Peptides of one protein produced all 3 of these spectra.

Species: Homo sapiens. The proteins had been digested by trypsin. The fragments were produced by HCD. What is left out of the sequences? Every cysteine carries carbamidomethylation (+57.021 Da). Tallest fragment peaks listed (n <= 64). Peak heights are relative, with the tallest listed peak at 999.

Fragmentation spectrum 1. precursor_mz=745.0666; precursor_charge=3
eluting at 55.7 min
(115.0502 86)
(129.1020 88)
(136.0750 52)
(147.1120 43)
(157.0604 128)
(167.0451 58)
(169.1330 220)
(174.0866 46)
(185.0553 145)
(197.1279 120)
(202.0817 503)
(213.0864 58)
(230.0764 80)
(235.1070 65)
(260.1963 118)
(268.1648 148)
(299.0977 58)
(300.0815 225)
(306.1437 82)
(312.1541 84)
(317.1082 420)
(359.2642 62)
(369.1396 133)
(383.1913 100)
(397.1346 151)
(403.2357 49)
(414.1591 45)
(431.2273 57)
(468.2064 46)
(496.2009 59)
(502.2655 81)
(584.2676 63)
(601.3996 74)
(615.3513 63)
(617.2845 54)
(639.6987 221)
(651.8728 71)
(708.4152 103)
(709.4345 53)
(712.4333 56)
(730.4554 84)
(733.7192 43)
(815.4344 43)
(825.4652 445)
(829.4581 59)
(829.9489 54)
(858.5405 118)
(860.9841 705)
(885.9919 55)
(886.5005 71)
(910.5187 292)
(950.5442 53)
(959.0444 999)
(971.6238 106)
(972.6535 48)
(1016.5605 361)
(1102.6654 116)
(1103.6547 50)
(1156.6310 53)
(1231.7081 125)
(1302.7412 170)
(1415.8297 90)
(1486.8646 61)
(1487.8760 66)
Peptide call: SNDPVAYALAEMLKENKVLK
Reliability: very strong
Peaks accounted for:
mz,ion
129.1020,y1-18
136.0750,Imm-Y
147.1120,y1
169.1330,internal-PV-28
174.0866,a2
185.0553,b2-17
197.1279,internal-PV
202.0817,b2
213.0864,internal-DP
230.0764,internal-ND
235.1070,internal-AY
260.1963,y2
268.1648,internal-PVA
299.0977,b3-18
300.0815,b3-17
306.1437,internal-AYA
312.1541,internal-DPV
317.1082,b3
359.2642,y3
383.1913,internal-DPVA
397.1346,b4-17
414.1591,b4
431.2273,internal-PVAY
496.2009,b5-17
502.2655,internal-EMLK
584.2676,b6
601.3996,y5
615.3513,internal-PVAYAL
639.6987,y17^3
651.8728,y11^2
708.4152,y12^2
712.4333,y6-18
825.4652,y14^2
858.5405,y7
860.9841,y15^2
910.5187,y16^2
959.0444,y17^2
971.6238,y8
1016.5605,y18^2
1102.6654,y9
1231.7081,y10
1302.7412,y11
1415.8297,y12
1486.8646,y13
1487.8760,y13 13C

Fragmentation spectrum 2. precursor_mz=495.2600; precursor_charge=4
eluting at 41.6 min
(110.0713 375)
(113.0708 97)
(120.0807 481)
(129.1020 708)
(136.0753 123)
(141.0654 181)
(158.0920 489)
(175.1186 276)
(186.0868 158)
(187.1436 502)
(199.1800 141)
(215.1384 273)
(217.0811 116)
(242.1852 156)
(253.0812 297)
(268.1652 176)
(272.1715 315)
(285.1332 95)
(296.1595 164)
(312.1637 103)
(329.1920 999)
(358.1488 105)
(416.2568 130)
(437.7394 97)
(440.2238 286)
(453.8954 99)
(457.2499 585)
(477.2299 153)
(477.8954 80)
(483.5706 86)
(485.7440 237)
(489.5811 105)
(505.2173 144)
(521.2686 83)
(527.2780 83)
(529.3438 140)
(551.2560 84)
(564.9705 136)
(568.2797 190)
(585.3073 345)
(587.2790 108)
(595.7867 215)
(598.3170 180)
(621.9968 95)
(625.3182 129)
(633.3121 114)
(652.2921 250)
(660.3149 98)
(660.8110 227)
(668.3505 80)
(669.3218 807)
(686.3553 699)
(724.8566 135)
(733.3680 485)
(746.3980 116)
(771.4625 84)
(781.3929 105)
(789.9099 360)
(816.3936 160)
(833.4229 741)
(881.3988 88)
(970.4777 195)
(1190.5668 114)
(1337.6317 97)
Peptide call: NATLLKFGYHFTQQGPR
Reliability: very strong
Peaks accounted for:
mz,ion
110.0713,Imm-H
120.0807,Imm-F
136.0753,Imm-Y
158.0920,a2
175.1186,y1
186.0868,b2
187.1436,internal-TL-28
215.1384,internal-TL
242.1852,internal-LK
272.1715,y2
285.1332,internal-HF
312.1637,y3-17
329.1920,y3
358.1488,internal-GYH
440.2238,y4-17
457.2499,y4
477.2299,y8-17^2
485.7440,y8^2
505.2173,internal-FGYH
568.2797,y5-17
585.3073,y5
587.2790,y10-17^2
595.7867,y10^2
598.3170,y15^3
621.9968,y16^3
660.3149,y11-18^2
660.8110,y11-17^2
668.3505,y6-18
669.3218,y11^2
686.3553,y6
724.8566,y12-17^2
733.3680,y12^2
781.3929,y13-17^2
789.9099,y13^2
816.3936,y7-17
833.4229,y7
970.4777,y8
1190.5668,y10
1337.6317,y11

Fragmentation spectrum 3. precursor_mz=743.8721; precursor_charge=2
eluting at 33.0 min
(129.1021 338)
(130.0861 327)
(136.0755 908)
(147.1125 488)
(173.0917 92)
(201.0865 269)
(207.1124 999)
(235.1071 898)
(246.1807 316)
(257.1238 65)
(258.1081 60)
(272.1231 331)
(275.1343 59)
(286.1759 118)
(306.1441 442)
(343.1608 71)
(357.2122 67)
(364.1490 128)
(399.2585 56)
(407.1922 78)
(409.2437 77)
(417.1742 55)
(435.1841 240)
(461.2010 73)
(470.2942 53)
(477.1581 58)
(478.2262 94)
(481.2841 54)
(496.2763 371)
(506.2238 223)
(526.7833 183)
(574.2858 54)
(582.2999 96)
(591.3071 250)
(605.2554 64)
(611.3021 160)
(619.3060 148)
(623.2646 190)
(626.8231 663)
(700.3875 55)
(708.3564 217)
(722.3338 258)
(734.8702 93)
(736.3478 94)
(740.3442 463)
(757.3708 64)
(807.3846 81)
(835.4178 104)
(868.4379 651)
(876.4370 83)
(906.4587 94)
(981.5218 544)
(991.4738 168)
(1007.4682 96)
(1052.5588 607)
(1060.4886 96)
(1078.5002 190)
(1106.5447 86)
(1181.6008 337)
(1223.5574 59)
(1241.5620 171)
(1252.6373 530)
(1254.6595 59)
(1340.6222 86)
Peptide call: AYAEALKEN(+0.98)SYVK
Reliability: very strong
Peaks accounted for:
mz,ion
129.1021,y1-18
130.0861,y1-17
136.0755,Imm-Y
147.1125,y1
173.0917,internal-AE-28
201.0865,internal-AE
207.1124,a2
235.1071,b2
246.1807,y2
272.1231,internal-AEA
306.1441,b3
364.1490,internal-YAE
407.1922,a4
409.2437,y3
417.1742,b4-18
435.1841,b4
478.2262,a5
496.2763,y4
506.2238,b5
526.7833,y9^2
582.2999,y10-18^2
591.3071,y10^2
611.3021,y5
619.3060,b6
626.8231,y11^2
708.3564,y12^2
722.3338,y6-18
734.8702,precursor-18^2
740.3442,y6
868.4379,y7
876.4370,b8
981.5218,y8
991.4738,b9
1052.5588,y9
1060.4886,b10-18
1078.5002,b10
1181.6008,y10
1223.5574,b11-18
1241.5620,b11
1252.6373,y11
1340.6222,b12

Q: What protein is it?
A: Tropomodulin-1 (TMOD1, P28289).

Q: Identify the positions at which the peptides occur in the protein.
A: AYAEALKENSYVK (215-227), SNDPVAYALAEMLKENKVLK (236-255), NATLLKFGYHFTQQGPR (309-325).

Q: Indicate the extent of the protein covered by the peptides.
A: 50 of 359 amino acid residues (14%).